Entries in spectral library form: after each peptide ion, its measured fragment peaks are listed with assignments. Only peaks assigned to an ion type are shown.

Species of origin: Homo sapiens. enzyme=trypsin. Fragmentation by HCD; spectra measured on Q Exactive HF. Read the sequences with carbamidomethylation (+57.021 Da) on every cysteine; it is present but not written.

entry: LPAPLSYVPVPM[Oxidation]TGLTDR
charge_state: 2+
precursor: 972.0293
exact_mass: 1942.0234
m_z: [1102.564, 1038.563, 211.146, 906.441, 1201.633, 841.487, 560.311, 183.150, 379.238, 461.242, 1137.634, 1364.698, 298.178, 282.183, 175.120, 1387.723, 1300.699, 813.490, 831.444, 280.170, 492.326, 466.272, 629.330, 351.245]
rel: [100, 61, 22, 20, 18, 17, 17, 16, 16, 15, 12, 11, 11, 10, 9, 8, 8, 7, 6, 5, 5, 5, 5, 5]
label: ["y10", "y10-CH4SO", "b2", "y8", "y11", "b8", "internal PLSYV", "a2", "b4", "internal PLSY", "y11-CH4SO", "y12", "internal PLS", "b3", "y1", "y13-CH4SO", "y12-CH4SO", "a8", "y15²⁺", "internal PLS-H2O", "b5", "internal PAPLS", "internal PAPLSY", "a4"]
Conf.: 0.99

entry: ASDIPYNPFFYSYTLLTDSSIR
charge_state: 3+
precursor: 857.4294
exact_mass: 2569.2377
m_z: [791.430, 678.344, 274.105, 904.519, 1005.555, 462.270, 359.195, 577.297, 256.093, 1255.672, 201.125, 1168.624, 387.184, 766.361, 1418.698, 1810.892, 761.349, 1152.539, 773.407, 245.130, 619.294, 211.144, 261.123, 187.145, 392.195, 233.129, 1809.884, 215.140, 217.134, 660.337]
rel: [100, 94, 68, 46, 45, 44, 39, 38, 38, 21, 19, 19, 19, 16, 13, 11, 11, 10, 10, 10, 9, 9, 9, 9, 9, 9, 9, 8, 8, 8]
label: ["y7", "y6", "b3", "y8", "y9", "y4", "a4", "y5", "b3-H2O", "y11", "internal SI", "y10", "b4", "internal PYNPFF", "y12", "y15+i", "b7", "b10", "y7-H2O", "internal PF", "internal PYNPF", "internal IP", "internal PY", "internal TL-CO", "internal PFF", "internal PY-CO", "y15", "internal TL", "internal PF-CO", "y6-H2O"]
Conf.: 0.99